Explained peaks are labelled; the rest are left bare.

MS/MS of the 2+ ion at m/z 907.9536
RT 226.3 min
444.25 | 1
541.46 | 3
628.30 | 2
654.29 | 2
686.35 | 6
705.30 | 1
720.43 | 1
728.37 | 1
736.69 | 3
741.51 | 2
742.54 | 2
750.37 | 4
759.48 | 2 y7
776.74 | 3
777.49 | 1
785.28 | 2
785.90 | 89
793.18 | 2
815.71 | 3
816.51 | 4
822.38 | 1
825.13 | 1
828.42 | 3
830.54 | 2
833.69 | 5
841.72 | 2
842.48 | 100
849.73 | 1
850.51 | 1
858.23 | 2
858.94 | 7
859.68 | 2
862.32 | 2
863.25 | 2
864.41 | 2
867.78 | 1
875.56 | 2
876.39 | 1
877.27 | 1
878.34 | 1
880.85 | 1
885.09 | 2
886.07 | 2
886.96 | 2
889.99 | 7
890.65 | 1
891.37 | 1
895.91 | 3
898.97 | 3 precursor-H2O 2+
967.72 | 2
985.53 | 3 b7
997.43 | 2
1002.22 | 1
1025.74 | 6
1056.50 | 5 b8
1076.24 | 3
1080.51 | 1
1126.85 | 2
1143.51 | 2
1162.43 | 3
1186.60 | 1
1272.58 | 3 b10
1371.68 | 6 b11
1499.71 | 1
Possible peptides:
1) [TMT6plex]-TMADSSYASEVQAIL (0.90)
PTMs: a TMT 6/10/11-plex tag on the N-terminus
Elemental formula: C75[13C]4H128N17[15N]O28S
Bond coverage: 4 of 14
Source protein: FERM domain containing kindlin 3 (Fermt3, B2GVB9)
Protein positions: 456-470
Species: Rattus norvegicus
Residues the ladder does not order: T1-Y7, S9-E10, Q12-L15

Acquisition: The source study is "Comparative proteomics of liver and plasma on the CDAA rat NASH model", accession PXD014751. Species sampled: Rattus norvegicus. Recorded for this sample: strain: Han Wistar (RjHan:WI); time: 12 weeks on diet; diet: CDAA and CSAA animals mixed in one TMT plex. The peptides result from digestion with trypsin. Fragmentation was carried out by CID, with Orbitrap Fusion Lumos as the instrument. Fragment tolerance: 0.5 m/z.